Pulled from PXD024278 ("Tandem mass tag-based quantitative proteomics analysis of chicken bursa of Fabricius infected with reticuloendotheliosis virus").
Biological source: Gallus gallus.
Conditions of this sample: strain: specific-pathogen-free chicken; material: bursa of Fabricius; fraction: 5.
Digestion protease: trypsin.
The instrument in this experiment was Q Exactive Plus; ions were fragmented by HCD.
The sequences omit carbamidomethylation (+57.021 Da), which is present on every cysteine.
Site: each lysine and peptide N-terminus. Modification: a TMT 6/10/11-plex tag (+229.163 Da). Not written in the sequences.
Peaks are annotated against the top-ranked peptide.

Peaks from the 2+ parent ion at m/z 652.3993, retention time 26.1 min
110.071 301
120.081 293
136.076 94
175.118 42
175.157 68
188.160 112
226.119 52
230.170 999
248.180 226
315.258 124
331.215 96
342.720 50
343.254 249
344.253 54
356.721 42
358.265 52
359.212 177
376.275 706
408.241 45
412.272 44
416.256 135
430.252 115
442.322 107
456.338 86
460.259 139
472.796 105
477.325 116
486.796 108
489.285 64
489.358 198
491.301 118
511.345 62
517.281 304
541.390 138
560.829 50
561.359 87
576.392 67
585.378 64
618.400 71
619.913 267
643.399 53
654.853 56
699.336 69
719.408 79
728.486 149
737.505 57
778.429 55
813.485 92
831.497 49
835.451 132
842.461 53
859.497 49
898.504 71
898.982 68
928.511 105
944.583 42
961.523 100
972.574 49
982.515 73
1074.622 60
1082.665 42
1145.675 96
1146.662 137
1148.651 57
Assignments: 376.275 y1 +K | 491.301 y2 +D | 719.408 y4 +ID | 961.523 y6 +LE | 343.254 b1 +L | 456.338 b2 +L | 585.378 b3 +E | 813.485 b5 +ID | 928.511 b6 +D | 358.265 y1-18 | 315.258 a1 | 643.399 precursor-18^2 | 230.170 tag ion
Match: LLEIDDK (favoured); ILEDDLK (outside chance)
Different peptides fit this precursor.